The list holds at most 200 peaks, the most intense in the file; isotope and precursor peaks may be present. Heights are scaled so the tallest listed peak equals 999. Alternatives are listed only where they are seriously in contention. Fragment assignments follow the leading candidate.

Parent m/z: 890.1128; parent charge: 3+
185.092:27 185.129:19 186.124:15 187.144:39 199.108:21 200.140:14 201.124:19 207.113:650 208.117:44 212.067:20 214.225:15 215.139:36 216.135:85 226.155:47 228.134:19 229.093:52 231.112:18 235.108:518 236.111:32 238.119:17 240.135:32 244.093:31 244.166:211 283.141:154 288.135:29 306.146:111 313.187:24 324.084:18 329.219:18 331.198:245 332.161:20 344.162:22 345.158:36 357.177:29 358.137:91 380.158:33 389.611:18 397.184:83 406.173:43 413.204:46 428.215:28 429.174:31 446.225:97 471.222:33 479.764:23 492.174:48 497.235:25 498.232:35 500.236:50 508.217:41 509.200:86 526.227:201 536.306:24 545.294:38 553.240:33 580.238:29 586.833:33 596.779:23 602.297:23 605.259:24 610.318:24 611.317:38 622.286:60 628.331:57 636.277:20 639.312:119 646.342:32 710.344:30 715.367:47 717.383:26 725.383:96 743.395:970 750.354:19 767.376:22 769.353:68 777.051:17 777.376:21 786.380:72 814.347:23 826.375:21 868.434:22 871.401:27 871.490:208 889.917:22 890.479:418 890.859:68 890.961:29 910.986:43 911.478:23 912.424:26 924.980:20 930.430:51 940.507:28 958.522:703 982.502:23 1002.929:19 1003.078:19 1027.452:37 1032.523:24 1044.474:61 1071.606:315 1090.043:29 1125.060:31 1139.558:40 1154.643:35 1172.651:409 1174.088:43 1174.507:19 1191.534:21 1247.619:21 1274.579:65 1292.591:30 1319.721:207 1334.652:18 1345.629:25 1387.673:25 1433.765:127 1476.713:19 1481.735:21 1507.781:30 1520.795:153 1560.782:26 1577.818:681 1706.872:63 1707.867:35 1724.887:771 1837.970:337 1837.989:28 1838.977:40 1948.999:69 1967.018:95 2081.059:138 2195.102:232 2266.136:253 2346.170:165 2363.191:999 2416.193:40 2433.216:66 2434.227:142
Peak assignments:
244.166: y2
331.198: y3
446.225: y4
545.294: y5
646.342: y6
743.395: y7
871.490: y8
958.522: y9
479.764: y9²⁺
1071.606: y10
536.306: y10²⁺
1172.651: y11
586.833: y11²⁺
1319.721: y12
1433.765: y13
717.383: y13²⁺
1520.795: y14
1577.818: y15
1724.887: y16
1837.970: y17
1967.018: y18
2081.059: y19
2195.102: y20
2266.136: y21
2363.191: y22
2434.227: y23
235.108: b2
306.146: b3
226.155: y2-H2O
313.187: y3-H2O
428.215: y4-H2O
628.331: y6-H2O
725.383: y7-H2O
940.507: y9-H2O
1154.643: y11-H2O
1560.782: y15-NH3
1706.872: y16-H2O
1948.999: y18-H2O
1032.523: y19-NH3²⁺
1125.060: y21-NH3²⁺
2346.170: y22-NH3
288.135: b3-H2O
207.113: a2
185.092: int. SP
187.144: int. TI-CO
199.108: int. PT
201.124: int. IS
215.139: int. TI
216.135: int. SK
229.093: int. NN
240.135: int. APA
244.093: int. NE
283.141: int. PAN
329.219: int. ISK
357.177: int. NEL
358.137: int. NNE
397.184: int. PANN
406.173: int. FGSN
413.204: int. PTVD
429.174: int. ANNE
471.222: int. NNEL
500.236: int. PTVDS
526.227: int. PANNE
639.312: int. PANNEL
208.117: a2 isotope
236.111: b2 isotope
1707.867: y16-H2O isotope
1838.977: y17 isotope
Top candidate: SFAPANNELFGSNFTISKPTVDSPK (99%)
Elemental formula: C120H182N30O39 | Mass error: -0.6 ppm | Intensity explained: 81% | Bonds covered: 22 of 24 | From protein: Nucleoporin NUP159 (NUP159, P40477) | Organism: Saccharomyces cerevisiae | Cleavage: one end was not made by the enzyme | Order not fixed by the main ion series: S1-F2, P24-K25

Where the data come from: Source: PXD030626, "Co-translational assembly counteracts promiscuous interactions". Organism: Saccharomyces cerevisiae. Sample details: material: affinity pull-down eluate. Proteins were digested with trypsin. Which instrument? Orbitrap Fusion Lumos. Charge deconvolution was applied to those fragments whose charge was readable.